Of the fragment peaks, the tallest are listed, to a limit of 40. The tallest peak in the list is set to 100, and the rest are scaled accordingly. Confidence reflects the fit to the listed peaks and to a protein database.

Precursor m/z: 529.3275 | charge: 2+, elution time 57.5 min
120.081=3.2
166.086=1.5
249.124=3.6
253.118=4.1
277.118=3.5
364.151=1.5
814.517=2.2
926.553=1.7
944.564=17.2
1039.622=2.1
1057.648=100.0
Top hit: SRSLVLNRL (0.90)
Precursor mass error: +0.1 ppm | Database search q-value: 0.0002 | Protein: Zinc finger CCCH domain-containing protein 3 (ZC3H3, Q8IXZ2) | Protein's organism: Homo sapiens | Neutral mass: 1056.640 Da
Ions assigned: y7 814.517 | b8 926.553 | parent 1057.648

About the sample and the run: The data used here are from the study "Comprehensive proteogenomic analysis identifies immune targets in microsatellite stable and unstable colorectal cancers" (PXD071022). The sample under study is from Homo sapiens. Sample details: material: primary tumor tissue (large intestine); clinical group: colorectal adenocarcinoma; extract: HLA class I peptides (W6/32 immunoprecipitation). Prep note: protease digestion skipped. Spectra were acquired on Orbitrap Ascend.